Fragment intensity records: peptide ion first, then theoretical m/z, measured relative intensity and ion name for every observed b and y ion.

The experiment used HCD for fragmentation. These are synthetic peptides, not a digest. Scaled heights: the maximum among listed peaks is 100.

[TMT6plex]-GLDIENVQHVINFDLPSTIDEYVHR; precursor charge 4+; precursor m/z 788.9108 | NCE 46
175.119	72% y1
287.192	12% b1
312.178	17% y2
400.276	11% b2
411.246	13% y3
515.303	93% b3
574.310	26% y4
618.333	64% b9++
628.387	53% b4
667.867	28% b10++
703.352	43% y5
724.409	8% b11++
757.429	60% b5
781.430	6% b12++
818.379	41% y6
871.472	100% b6
912.478	6% b14++
931.463	10% y7
970.541	59% b7
1032.511	11% y8
1098.599	89% b8
1119.543	20% y9
1216.596	15% y10

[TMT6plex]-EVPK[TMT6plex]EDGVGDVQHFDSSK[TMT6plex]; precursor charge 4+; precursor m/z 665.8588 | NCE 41
359.213	18% b1
376.276	13% y1
456.800	8% b4++
458.281	16% b2
463.308	12% y2
475.251	10% y6++
521.321	7% b5++
550.340	39% y3
578.834	38% b6++
607.345	24% b7++
656.879	8% b8++
665.367	46% y4
666.023	2% b14+++
685.390	7% b9++
704.365	2% b15+++
742.904	100% b10++
792.438	16% b11++
812.435	32% y5
856.467	18% b12++
949.494	7% y6
1156.661	1% b6
1176.621	1% y8

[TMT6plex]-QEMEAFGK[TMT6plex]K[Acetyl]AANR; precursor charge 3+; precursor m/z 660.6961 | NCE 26
120.081	18% imm(F)
175.119	70% y1
289.162	8% y2
358.229	46% b1
360.199	10% y3
431.236	14% y4
487.271	33% b2
508.314	14% y7++
581.848	18% y8++
601.342	11% y5
617.367	100% y9++
681.888	13% y10++
690.373	22% b8++
775.426	21% b9++
810.945	17% b10++
811.930	34% y12++
818.392	13% b5
846.463	10% b11++
903.485	33% b12++

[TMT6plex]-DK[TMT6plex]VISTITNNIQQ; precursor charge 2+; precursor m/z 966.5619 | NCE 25
147.076	3% y1
275.135	27% y2
345.197	9% b1
388.219	4% y3
502.262	3% y4
551.847	3% b6++
608.389	8% b7++
616.305	3% y5
658.913	6% b8++
702.455	3% b2
715.935	16% b9++
717.353	6% y6
772.956	95% b10++
801.523	6% b3
829.498	100% b11++
893.527	100% b12++
914.608	11% b4
931.484	1% y8
1001.640	4% b5
1018.516	1% y9
1102.687	5% b6
1215.771	12% b7
1316.819	6% b8
1430.862	3% b9
1544.905	5% b10
1587.927	1% y12
1657.989	8% b11

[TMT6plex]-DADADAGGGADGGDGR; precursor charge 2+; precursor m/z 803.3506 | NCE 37
175.119	10% y1
232.140	100% y2
345.197	28% b1
347.167	3% y3
404.189	2% y4
416.234	9% b2
461.210	86% y5
531.261	56% b3
576.237	3% y6
602.298	9% b4
647.274	2% y7
704.296	3% y8
717.325	62% b5
761.317	4% y9
788.362	13% b6
818.339	8% y10
845.384	9% b7
889.376	47% y11
902.405	7% b8
959.427	10% b9
1004.403	5% y12
1030.464	6% b10
1075.440	25% y13
1145.491	23% b11
1190.467	5% y14
1202.512	2% b12
1259.534	2% b13
1261.504	12% y15
1374.561	13% b14

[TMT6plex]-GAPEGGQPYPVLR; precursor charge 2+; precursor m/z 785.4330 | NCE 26
175.119	40% y1
287.192	17% b1
288.203	4% y2
358.229	100% b2
455.282	3% b3
484.324	16% y4
584.324	33% b4
606.822	8% y11++
641.346	5% b5
642.341	7% y12++
698.367	8% b6
744.440	29% y6
826.426	54% b7
872.499	4% y7
923.478	2% b8
929.520	5% y8
986.542	32% y9
1086.542	36% b9
1115.584	4% y10
1212.637	90% y11
1282.663	9% b11
1283.674	12% y12
1395.747	18% b12